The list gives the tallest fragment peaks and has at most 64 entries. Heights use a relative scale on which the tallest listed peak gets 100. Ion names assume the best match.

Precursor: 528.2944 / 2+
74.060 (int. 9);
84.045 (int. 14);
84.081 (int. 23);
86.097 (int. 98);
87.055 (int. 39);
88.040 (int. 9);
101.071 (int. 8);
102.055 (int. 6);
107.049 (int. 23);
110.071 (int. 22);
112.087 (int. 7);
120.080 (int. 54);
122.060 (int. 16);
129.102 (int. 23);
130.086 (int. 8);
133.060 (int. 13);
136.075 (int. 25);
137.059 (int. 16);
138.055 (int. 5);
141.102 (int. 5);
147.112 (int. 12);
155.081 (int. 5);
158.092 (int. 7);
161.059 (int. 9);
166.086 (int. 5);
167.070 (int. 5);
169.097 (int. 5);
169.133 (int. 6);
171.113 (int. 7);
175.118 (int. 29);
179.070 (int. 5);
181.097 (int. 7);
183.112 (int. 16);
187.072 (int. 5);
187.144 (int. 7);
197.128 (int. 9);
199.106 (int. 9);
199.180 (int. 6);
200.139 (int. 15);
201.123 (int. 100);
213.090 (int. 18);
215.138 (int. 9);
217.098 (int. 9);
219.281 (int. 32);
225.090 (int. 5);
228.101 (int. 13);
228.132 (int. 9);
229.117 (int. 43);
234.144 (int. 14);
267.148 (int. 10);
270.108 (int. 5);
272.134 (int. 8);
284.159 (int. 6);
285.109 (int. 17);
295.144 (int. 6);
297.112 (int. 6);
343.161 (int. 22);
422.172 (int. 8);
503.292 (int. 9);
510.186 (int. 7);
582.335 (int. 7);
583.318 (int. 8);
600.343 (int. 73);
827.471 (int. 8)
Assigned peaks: 175.118 = y1 +R, 503.292 = y4 +TLN, 600.343 = y5 +P, 827.471 = y7 +NI, 229.117 = b2 +DL, 343.161 = b3 +N, 158.092 = y1-17, 272.134 = y2-17, 582.335 = y5-18, 583.318 = y5-17, 88.040 = a1, 201.123 = a2, 171.113 = internal PT-28, 181.097 = internal PT-18, 187.144 = internal TL-28, 197.128 = internal TL-18, 199.106 = internal PT, 200.139 = internal LN-28, 215.138 = internal TL, 228.132 = internal LN, 74.060 = T immonium, 86.097 = L/I immonium, 87.055 = N immonium, 112.087 = R-17 immonium
Peptide matches: {"DLNIPTLNR": "very strong"}
Mods: none | Precursor mass error: -2.7 ppm | Intensity explained: 52% | Backbone bonds with an ion: 5 of 8 | Organism: Saccharomyces cerevisiae | Measured neutral mass: 1054.574 Da | Residues whose order the peaks leave open: D1-L2, T6-N8

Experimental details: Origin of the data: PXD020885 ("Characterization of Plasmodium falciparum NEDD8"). The sample was sourced from Saccharomyces cerevisiae. Experimental condition: strain: BY4741; material: anti-HA immunoprecipitate of cell lysate; genotype: rub1 deletion expressing HA-tagged P. falciparum NEDD8; treatment: anti-HA immunoprecipitation; medium: YPD; extract: in-gel tryptic digest. Protein cleavage by trypsin. Mass spectrometer Q Exactive HF, fragmentation HCD.